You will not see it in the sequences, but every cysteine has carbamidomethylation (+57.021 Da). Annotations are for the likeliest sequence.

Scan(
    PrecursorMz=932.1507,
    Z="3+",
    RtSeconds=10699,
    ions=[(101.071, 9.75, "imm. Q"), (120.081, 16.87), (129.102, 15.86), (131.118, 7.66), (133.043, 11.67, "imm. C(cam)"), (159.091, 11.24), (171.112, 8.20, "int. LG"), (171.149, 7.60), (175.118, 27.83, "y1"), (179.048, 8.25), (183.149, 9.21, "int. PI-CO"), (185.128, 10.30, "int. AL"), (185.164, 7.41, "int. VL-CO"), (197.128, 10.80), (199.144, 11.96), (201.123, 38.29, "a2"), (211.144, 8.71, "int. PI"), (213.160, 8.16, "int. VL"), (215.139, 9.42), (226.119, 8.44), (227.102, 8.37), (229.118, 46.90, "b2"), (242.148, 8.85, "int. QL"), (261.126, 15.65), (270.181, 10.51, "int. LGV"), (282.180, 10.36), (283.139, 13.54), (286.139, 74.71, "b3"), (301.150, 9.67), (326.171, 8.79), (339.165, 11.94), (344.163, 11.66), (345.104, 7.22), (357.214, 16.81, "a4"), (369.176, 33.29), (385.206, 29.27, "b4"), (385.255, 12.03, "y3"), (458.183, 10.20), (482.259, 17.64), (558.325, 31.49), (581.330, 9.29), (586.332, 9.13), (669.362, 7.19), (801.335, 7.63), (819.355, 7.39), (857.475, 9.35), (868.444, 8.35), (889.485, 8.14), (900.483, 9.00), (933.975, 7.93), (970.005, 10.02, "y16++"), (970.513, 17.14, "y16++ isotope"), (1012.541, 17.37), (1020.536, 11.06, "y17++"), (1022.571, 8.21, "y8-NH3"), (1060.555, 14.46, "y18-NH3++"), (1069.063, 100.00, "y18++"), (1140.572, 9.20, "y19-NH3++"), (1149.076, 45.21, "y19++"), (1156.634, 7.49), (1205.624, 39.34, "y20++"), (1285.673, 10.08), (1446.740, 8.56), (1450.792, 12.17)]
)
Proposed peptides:
1) DLGVLCPTGCQLQEALLQQERPIR, 0.90
Mods: only the fixed ones
Elemental formula: C118H200N36O38S2
Error: +1.3 ppm
Explained intensity: 58%
Backbone bonds with an ion: 9 of 23
Protein match: Fibrinogen beta chain (FGB, P02675)
Protein's organism: Homo sapiens
Precursor neutral mass: 2793.430 Da

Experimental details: Species sampled: Homo sapiens. Conditions of this sample: material: breast tumour tissue (FFPE) spiked with super-SILAC mix. Which fragmentation method? HCD.